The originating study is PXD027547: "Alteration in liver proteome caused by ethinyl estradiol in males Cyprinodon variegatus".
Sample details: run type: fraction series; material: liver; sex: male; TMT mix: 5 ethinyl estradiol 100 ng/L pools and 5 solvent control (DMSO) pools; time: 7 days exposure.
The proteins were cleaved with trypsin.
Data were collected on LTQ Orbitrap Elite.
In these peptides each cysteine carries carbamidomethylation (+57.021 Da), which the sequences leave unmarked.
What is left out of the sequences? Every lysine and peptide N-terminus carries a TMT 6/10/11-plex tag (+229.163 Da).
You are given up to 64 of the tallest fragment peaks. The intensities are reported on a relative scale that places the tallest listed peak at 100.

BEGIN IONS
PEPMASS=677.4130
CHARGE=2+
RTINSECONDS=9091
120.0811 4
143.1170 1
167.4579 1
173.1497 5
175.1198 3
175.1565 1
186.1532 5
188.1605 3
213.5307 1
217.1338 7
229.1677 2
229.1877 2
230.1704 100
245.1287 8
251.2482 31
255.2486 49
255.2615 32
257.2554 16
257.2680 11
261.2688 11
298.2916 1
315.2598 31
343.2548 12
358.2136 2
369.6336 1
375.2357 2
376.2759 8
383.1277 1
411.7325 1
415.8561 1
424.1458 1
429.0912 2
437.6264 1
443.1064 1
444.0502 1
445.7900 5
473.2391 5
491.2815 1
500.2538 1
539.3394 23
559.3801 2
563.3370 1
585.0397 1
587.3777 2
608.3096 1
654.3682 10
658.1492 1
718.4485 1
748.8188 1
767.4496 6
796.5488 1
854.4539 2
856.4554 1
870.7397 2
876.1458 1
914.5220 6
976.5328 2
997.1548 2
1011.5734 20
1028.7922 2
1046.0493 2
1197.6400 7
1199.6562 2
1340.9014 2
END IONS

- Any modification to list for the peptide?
  No.

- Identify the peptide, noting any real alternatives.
  IPFLDYK (confidence 99%)

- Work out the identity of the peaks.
  - 120.08: Imm-F
- 230.17: whole tag
- 315.26: a1
- 343.25: b1
- 358.21: internal PFL
- 376.28: y1
- 473.24: internal PFLD
- 539.34: y2
- 559.38: a3
- 587.38: b3
- 654.37: y3
- 767.45: y4
- 914.52: y5
- 1011.57: y6

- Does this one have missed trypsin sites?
  No site was missed.

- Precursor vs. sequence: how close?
  The error is +0.4 ppm relative to the theoretical m/z of 677.4128.

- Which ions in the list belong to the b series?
  b1 and b3.

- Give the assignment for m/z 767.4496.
  m/z 767.4496 represents y4, namely the last 4 residues (LDYK), charge 1+.